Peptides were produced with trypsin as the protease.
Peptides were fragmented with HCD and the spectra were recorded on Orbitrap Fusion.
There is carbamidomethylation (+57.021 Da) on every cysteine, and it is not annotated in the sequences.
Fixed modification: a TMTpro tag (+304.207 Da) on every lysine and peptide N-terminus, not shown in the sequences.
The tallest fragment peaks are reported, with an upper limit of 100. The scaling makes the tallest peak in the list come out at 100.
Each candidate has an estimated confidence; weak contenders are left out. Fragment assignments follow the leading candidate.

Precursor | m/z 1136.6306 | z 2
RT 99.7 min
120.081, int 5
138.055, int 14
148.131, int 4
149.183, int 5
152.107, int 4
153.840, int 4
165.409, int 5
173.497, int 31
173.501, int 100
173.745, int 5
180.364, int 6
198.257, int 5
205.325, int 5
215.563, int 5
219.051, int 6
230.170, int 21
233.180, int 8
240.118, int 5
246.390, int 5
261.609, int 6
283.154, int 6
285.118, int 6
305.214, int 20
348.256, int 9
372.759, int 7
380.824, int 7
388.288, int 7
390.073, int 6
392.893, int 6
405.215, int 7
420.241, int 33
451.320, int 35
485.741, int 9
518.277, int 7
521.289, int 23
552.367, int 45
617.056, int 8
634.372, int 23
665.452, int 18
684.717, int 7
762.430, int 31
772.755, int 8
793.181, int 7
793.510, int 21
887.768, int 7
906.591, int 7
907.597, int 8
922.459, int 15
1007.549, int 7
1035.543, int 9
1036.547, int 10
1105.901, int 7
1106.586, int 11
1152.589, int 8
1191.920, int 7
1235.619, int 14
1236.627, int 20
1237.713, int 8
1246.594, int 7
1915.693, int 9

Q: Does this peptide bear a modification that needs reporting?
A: No reportable modification.

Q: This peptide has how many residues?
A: Residues: 14.

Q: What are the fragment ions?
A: y1+ +K (451.320), y2+ +T (552.367), y3+ +I (665.452), y4+ +Q (793.510), y5+ +L (906.591), y8+ +AEM (1237.713), b1+ +D (420.241), b2+ +T (521.289), b3+ +L (634.372), b4+ +Q (762.430), b5+ +C (922.459), b6+ +I (1035.543), b7+ +A (1106.586), b8+ +E (1235.619), a6+ (1007.549), cleaved tag (305.214), y5+ isotope (907.597), b6+ isotope (1036.547), b8+ isotope (1236.627)

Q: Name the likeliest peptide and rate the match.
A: {"DTLQCIAEMLQITK": 0.99}

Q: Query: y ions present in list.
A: y1, y2, y3, y4, y5 and y8.

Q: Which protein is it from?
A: Inositol polyphosphate-5-phosphatase F (Inpp5f, A0A8I5ZLP4), residues 730 to 743 (other genes whose proteins hold it: 1).

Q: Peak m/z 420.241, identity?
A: The ion b1+ accounts for m/z 420.241: the first residue (D), charge 1+.

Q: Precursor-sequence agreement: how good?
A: Using the theoretical m/z of 1136.6305, one obtains an error of +0.1 ppm.